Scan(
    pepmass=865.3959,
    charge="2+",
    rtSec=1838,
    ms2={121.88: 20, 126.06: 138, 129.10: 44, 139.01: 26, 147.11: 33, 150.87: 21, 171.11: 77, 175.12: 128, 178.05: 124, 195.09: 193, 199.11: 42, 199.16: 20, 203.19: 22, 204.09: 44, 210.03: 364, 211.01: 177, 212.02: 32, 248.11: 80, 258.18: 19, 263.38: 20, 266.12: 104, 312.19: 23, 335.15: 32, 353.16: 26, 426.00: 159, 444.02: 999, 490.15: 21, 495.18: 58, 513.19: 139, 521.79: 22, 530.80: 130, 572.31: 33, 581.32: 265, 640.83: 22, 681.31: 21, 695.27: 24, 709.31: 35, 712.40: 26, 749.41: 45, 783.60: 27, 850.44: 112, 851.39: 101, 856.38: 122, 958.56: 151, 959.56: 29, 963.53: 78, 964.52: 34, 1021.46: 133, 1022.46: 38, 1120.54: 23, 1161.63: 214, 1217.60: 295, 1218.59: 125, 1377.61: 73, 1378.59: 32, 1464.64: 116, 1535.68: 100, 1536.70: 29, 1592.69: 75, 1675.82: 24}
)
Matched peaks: 175.12 = y1; 695.27 = y6; 1021.46 = y10; 1120.54 = y11; 1217.60 = y12; 1377.61 = y13; 1464.64 = y14; 1535.68 = y15; 1592.69 = y16; 195.09 = b2; 266.12 = b3; 353.16 = b4; 513.19 = b5; 709.31 = b7; 248.11 = b3-18; 335.15 = b4-18; 495.18 = b5-18; 681.31 = a7; 856.38 = prec-18^2
Top hit: HGASC(cam)PVGLGVSC(cam)SADR
Assignment confidence: strong
Alternative assignments: none found
Mods: carbamidomethylation on C5 and carbamidomethylation on C13
Formula: C68H112N24O25S2
Precursor mass error: +5.8 ppm
Matched intensity: 31%
Cleavages seen: 9 of 16
Neutral mass: 1728.777 Da

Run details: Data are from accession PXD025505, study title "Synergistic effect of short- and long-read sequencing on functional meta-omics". Sample details: organism: human gut metagenome; material: feces; clinical group: healthy; extract: protein fraction from sequential DNA/RNA/protein extraction, in-gel tryptic digest. The proteins had been digested by trypsin. Instrument | Q Exactive HF.